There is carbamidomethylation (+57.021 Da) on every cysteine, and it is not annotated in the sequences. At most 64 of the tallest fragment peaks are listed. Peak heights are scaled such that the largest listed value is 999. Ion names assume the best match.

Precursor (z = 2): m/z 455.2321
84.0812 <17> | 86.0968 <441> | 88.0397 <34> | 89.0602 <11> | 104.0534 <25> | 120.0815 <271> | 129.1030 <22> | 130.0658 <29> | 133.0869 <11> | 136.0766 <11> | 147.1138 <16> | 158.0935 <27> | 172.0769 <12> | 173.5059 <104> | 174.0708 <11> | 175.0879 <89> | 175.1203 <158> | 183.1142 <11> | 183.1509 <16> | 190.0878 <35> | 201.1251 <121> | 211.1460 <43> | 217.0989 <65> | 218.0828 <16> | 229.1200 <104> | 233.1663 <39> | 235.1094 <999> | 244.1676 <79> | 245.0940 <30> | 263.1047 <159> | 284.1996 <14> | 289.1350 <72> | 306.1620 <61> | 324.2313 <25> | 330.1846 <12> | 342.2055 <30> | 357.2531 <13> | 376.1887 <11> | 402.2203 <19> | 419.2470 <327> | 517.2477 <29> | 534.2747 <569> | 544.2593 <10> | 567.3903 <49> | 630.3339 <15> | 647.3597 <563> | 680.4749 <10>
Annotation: 86.0968 [L/I immonium], 88.0397 [a1], 104.0534 [M immonium], 120.0815 [F immonium], 158.0935 [y1-NH3], 175.1203 [y1], 201.1251 [int. ID-CO], 229.1200 [int. ID], 235.1094 [a2], 245.0940 [b2-H2O], 263.1047 [b2], 289.1350 [y2-NH3], 306.1620 [y2], 342.2055 [int. IDL], 376.1887 [b3], 402.2203 [y3-NH3], 419.2470 [y3], 517.2477 [y4-NH3], 534.2747 [y4], 630.3339 [y5-NH3], 647.3597 [y5]
Ranked matches:
* DFIDLMR	almost certain
Mods: none; Elemental formula: C40H64N10O12S; Bonds covered: 5 of 6; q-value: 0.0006; Protein match: Citrate synthase, mitochondrial (CIT1, P00890); Taxon: Saccharomyces cerevisiae; Precursor neutral mass: 908.450 Da; Order taken from the database: D1-F2

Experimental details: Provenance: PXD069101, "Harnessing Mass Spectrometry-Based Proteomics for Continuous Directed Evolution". Sample from Saccharomyces cerevisiae. Sample details: method: nano C18 LC, Orbitrap Fusion DDA, label-free. The protein sample was treated with trypsin for digestion. The fragments were produced by HCD.